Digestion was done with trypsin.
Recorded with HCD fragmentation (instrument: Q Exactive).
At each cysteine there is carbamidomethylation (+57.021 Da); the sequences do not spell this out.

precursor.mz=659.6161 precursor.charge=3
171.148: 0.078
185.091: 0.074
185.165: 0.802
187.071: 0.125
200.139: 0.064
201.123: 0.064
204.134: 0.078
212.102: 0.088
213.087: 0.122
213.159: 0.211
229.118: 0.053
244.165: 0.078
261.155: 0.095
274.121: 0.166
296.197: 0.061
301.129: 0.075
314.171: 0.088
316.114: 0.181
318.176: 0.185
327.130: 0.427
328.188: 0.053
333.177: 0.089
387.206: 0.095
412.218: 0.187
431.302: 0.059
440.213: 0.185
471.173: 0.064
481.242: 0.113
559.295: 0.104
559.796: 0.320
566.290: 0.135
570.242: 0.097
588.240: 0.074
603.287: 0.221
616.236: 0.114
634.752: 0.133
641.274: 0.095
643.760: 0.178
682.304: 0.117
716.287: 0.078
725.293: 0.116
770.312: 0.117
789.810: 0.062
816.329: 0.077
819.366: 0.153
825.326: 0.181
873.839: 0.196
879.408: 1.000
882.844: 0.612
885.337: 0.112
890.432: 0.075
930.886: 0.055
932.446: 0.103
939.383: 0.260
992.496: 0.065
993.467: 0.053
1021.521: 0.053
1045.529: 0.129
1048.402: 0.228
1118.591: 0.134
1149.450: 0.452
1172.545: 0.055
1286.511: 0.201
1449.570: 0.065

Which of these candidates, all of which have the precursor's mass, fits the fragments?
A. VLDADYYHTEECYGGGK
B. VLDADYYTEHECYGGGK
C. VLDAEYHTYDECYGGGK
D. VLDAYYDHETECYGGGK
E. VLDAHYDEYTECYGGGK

C, that is, VLDAEYHTYDECYGGGK. Matched b and y ions by option: 12 for A, 12 for B, 19 for C, 12 for D and 12 for E.

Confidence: confident
Peak assignments:
a2 185.165
int DA 187.071
int LD-CO 201.123
y2 204.134
b2 213.159
int LD 229.118
y3 261.155
int YH 301.129
int DAE 316.114
y4 318.176
b3 328.188
y5 481.242
y11-H2O^2+ 634.752
y6 641.274
y11^2+ 643.760
y12-H2O^2+ 716.287
y12^2+ 725.293
y7 770.312
y13^2+ 789.810
y14-H2O^2+ 816.329
y14^2+ 825.326
y15-H2O^2+ 873.839
y15^2+ 882.844
y8 885.337
y16^2+ 939.383
y9 1048.402
y10 1149.450
y11 1286.511
y12 1449.570
Probable second peptide in the scan: ICLLHYADGEK (2+), giving b2 274.121, y3 333.177, b3 387.206, y6 682.304, y7 819.366, y8 932.446, y9 1045.529, b10 1172.545